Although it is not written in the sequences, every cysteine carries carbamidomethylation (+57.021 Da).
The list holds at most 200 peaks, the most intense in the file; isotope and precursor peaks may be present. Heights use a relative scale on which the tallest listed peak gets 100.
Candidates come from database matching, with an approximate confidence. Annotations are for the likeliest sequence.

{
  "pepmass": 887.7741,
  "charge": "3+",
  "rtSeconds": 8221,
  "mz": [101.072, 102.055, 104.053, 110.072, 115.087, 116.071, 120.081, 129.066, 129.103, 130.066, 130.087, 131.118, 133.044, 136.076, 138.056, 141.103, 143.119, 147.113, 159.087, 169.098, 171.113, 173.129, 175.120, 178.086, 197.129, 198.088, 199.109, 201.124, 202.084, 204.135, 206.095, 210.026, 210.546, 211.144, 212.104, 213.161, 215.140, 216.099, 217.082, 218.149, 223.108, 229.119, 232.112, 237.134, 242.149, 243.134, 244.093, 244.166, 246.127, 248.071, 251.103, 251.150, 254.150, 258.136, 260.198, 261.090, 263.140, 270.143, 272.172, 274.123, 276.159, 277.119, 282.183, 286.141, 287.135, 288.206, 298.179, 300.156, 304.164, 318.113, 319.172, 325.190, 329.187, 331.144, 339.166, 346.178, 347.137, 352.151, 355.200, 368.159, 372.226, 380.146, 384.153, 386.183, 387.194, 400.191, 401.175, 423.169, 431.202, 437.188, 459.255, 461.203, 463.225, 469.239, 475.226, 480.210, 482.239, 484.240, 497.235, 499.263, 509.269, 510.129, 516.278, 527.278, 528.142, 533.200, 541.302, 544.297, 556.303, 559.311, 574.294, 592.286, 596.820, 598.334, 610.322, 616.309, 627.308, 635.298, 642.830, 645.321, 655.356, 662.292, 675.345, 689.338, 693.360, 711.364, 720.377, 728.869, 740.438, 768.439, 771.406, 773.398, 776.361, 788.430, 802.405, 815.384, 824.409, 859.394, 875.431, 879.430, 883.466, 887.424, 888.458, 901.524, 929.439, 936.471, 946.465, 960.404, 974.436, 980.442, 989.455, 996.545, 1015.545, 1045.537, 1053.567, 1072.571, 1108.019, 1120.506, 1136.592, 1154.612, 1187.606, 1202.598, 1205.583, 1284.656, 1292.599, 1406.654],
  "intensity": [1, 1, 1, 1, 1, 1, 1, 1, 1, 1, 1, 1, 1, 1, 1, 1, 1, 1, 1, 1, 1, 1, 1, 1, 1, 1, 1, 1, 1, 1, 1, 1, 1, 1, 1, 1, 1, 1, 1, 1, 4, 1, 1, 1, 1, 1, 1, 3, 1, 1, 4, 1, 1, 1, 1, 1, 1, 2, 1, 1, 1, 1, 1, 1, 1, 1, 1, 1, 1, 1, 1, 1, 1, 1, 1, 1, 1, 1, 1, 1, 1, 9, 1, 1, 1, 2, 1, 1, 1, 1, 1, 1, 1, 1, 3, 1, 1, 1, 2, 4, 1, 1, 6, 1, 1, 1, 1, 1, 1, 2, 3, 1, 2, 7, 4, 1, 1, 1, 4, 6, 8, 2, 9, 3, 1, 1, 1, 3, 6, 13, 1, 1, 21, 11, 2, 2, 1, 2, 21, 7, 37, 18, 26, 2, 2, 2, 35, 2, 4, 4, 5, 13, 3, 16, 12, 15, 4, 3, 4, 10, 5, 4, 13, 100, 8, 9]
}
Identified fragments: 101.072 -> immonium Q, 102.055 -> immonium E, 104.053 -> immonium M, 129.103 -> y1-18, 130.087 -> y1-17, 133.044 -> immonium C(cam), 143.119 -> int GI-28, 147.113 -> y1, 171.113 -> int GI, 198.088 -> int TN-18, 201.124 -> int ID-28, 202.084 -> int NS, 216.099 -> int TN, 229.119 -> int ID, 244.166 -> y2, 248.071 -> int SC, 261.090 -> int ME, 286.141 -> int GID, 318.113 -> int MEG, 319.172 -> b7-18^2, 331.144 -> int CVA, 347.137 -> int SCV, 355.200 -> y3-17, 372.226 -> y3, 400.191 -> b4, 459.255 -> y4, 482.239 -> b5-17, 499.263 -> b5, 516.278 -> y5, 598.334 -> b6, 627.308 -> y6-18, 645.321 -> y6, 655.356 -> b7, 728.869 -> b15^2, 740.438 -> a8, 768.439 -> b8, 776.361 -> y7, 875.431 -> y8, 883.466 -> b9, 929.439 -> y9-17, 946.465 -> y9, 996.545 -> b10, 1045.537 -> y10, 1053.567 -> b11, 1136.592 -> b12-18, 1154.612 -> b12, 1205.583 -> y11, 1292.599 -> y12, 1406.654 -> y13
Interpretation: ARGDVVGIDLGTTNSCVAVMEGSQPK (confidence 99%)
Chemical formula: C109H185N33O40S2 | Intensity explained: 46% | Backbone bonds with an ion: 22 of 25 | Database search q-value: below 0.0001 | Protein: Heat shock protein (BN1205_000570, B6KHU4) | Protein positions: 105-130 | Neutral mass: 2660.300 Da | Stretches of unproven order: A1-D4

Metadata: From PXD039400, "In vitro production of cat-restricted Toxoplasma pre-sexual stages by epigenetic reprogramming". Species listed for the study: Homo sapiens and Toxoplasma gondii RH. Sample details: strain: RH AP2XII-1 mAID / AP2XI-2 mAID; material: infected human foreskin fibroblast cells; genotype: AP2XII-1 and AP2XI-2 conditional double knockdown (auxin-inducible degron); treatment: indole-3-acetic acid (AP2 depletion); time: 48 h; medium: DMEM with 10% fetal bovine serum. The digest was prepared with trypsin. Data were collected on Q Exactive HF.